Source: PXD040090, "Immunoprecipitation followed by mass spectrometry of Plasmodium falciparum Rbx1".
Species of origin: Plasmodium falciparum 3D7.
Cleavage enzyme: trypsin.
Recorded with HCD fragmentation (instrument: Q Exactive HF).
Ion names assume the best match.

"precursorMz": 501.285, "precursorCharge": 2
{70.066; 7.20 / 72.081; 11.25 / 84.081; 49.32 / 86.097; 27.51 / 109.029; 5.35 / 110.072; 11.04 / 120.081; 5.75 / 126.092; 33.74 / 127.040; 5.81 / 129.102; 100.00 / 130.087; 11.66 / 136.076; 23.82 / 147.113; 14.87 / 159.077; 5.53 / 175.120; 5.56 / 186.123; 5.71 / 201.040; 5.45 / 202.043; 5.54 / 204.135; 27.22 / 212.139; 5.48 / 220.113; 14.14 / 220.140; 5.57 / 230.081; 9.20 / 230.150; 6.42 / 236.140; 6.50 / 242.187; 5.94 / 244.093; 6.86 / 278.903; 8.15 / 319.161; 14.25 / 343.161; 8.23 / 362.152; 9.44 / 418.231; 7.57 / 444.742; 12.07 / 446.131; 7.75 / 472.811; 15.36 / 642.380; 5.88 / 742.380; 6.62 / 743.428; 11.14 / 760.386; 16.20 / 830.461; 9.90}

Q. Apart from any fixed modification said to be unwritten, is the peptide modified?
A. No reportable modification.

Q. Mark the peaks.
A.
- y1 +K, 147.11
- y2 +G, 204.14
- y3 +D, 319.16
- y4 +V, 418.23
- y7 +ENV, 760.39
- y8²⁺ +K, 444.74
- b2 +LK, 242.19
- y1-H2O, 129.10
- y1-NH3, 130.09
- y2-H2O, 186.12
- y7-H2O, 742.38
- internal ENV, 343.16
- imm V, 72.08
- imm K-NH3, 84.08
- imm L/I, 86.10

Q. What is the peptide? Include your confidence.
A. LKENVVDGK (very strong)

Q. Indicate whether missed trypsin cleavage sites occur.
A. Total missed: 1 (after K2).

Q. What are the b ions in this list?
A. b2.

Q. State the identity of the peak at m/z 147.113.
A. The signal at m/z 147.113 corresponds to y1, namely the last residue (K), charge 1+.